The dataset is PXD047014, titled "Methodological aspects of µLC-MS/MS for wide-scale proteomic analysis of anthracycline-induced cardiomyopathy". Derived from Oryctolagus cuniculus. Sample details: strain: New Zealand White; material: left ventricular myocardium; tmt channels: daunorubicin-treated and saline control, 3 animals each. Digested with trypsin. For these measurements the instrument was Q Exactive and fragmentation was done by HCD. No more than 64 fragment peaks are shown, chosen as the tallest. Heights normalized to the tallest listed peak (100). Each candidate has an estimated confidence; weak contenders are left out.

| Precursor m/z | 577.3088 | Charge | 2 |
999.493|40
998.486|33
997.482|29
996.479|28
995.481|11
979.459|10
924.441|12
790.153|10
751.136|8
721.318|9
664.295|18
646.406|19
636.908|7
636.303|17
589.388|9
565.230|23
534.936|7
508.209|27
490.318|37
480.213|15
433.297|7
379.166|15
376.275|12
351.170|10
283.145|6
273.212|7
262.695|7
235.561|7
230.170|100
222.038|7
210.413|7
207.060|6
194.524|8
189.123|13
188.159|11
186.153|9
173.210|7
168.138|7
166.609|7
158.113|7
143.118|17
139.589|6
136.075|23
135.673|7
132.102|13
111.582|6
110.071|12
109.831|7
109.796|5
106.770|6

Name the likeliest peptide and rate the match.
(tmt)-C(mmts)EGVGGK(tmt), 0.99

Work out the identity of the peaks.
230.170 tag ion, 351.170 a1, 376.275 y1, 379.166 b1, 433.297 y2, 480.213 a2, 490.318 y3, 508.209 b2, 565.230 b3, 589.388 y4, 636.303 a4, 646.406 y5, 664.295 b4, 721.318 b5

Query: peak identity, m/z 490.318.
The ion y3 gives the peak at m/z 490.318; it corresponds to the last 3 residues (GGK), charge 1+.

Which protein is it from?
DnaJ heat shock protein family (Hsp40) member A4 (DNAJA4, A0A5F9CH38), residues 211 to 217.

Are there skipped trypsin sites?
No.